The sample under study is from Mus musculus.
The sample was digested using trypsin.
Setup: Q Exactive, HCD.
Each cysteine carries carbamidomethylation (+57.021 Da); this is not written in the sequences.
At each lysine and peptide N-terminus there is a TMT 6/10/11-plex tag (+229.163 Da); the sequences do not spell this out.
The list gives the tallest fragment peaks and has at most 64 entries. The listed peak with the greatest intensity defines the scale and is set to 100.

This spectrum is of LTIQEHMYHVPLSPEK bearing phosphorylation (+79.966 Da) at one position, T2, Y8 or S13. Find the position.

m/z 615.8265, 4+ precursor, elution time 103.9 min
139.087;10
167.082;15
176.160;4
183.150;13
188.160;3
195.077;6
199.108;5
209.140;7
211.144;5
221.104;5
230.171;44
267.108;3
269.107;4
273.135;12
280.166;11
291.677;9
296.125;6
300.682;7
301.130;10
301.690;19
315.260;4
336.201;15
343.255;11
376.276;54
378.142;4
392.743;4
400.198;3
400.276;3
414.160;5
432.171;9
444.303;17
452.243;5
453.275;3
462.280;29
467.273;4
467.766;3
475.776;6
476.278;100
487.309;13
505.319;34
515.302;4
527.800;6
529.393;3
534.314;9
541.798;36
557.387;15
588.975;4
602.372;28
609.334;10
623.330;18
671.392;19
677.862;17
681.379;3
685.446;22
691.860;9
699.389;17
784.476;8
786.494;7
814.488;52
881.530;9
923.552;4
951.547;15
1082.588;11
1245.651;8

The answer is S13, corresponding to LTIQEHMYHVPLS[Phospho]PEK. A modification at S13 accounts for b8++ at 623.330, b9++ at 691.860 and b8+ at 1245.651, whereas one at Y8 does not. A modification at S13 accounts for b6++ at 476.278, b7++ at 541.798 and b5+ at 814.488, whereas one at T2 does not.

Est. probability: 99%
Fragment matches: 183.150 -> int PL-CO | 211.144 -> int PL | 230.171 -> tag ion | 267.108 -> int EH | 269.107 -> int HM | 273.135 -> int YH-CO | 301.130 -> int YH | 301.690 -> y3++ | 315.260 -> a1+ | 336.201 -> y4-H3PO4++ | 343.255 -> b1+ | 376.276 -> y1+ | 378.142 -> int PLS[Phospho] | 392.743 -> y5-H3PO4++ | 400.198 -> int YHV | 432.171 -> int HMY | 444.303 -> b2+ | 467.273 -> b6-H2O++ | 467.766 -> b6-NH3++ | 476.278 -> b6++ | 487.309 -> y2-H2O+ | 505.319 -> y2+ | 529.393 -> a3+ | 541.798 -> b7++ | 557.387 -> b3+ | 602.372 -> y3+ | 623.330 -> b8++ | 671.392 -> y4-H3PO4+ | 685.446 -> b4+ | 691.860 -> b9++ | 784.476 -> y5-H3PO4+ | 786.494 -> a5+ | 814.488 -> b5+ | 881.530 -> y6-H3PO4+ | 923.552 -> a6+ | 951.547 -> b6+ | 1082.588 -> b7+ | 1245.651 -> b8+